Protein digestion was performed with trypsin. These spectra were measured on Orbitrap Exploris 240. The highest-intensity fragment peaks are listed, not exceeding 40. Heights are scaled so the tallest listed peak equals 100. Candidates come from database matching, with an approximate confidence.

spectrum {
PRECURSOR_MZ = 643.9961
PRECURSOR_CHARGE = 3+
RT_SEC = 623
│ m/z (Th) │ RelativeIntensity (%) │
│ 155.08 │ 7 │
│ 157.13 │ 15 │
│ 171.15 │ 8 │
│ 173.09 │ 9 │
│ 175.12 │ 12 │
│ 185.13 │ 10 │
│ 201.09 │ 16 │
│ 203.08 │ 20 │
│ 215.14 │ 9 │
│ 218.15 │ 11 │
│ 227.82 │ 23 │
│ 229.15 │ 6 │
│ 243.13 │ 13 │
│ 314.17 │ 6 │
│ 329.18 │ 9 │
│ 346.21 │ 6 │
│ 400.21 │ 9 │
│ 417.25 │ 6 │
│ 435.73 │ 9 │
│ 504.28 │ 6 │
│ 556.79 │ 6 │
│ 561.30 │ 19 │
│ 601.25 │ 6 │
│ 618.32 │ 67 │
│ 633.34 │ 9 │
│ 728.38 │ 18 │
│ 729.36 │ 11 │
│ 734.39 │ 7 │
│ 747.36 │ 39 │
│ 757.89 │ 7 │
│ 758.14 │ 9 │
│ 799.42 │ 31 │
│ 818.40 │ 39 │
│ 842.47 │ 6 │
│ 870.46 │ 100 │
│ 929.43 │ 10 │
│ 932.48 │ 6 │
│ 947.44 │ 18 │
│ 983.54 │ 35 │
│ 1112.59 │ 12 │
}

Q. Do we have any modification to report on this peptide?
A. No, none.

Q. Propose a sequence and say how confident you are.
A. KLEEDLAALEAEGGSAQAK (0.99)

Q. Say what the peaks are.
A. {"y2": 218.15, "y3": 346.21, "y4": 417.25, "y5": 504.28, "y6": 561.30, "y7": 618.32, "y8": 747.36, "y9": 818.40, "y10": 947.44, "b6": 728.38, "b7": 799.42, "b7^2+": 400.21, "b8": 870.46, "b8^2+": 435.73, "b9": 983.54, "b10": 1112.59, "b10^2+": 556.79, "y3-NH3": 329.18, "y10-H2O": 929.43, "int LA-CO": 157.13, "int EA-CO": 173.09, "int LA": 185.13, "int EA": 201.09, "int LE-CO": 215.14, "int LE": 243.13, "int ALE": 314.17}

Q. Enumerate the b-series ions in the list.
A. b6, b7, b8, b9 and b10.

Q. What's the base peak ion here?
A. That's b8 at m/z 870.46, in other words the first 8 residues (KLEEDLAA), charge 1+.

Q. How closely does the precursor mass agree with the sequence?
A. Compared with the calculated m/z (643.9970), the error amounts to -1.4 ppm.

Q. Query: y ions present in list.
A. y2, y3, y4, y5, y6, y7, y8, y9 and y10.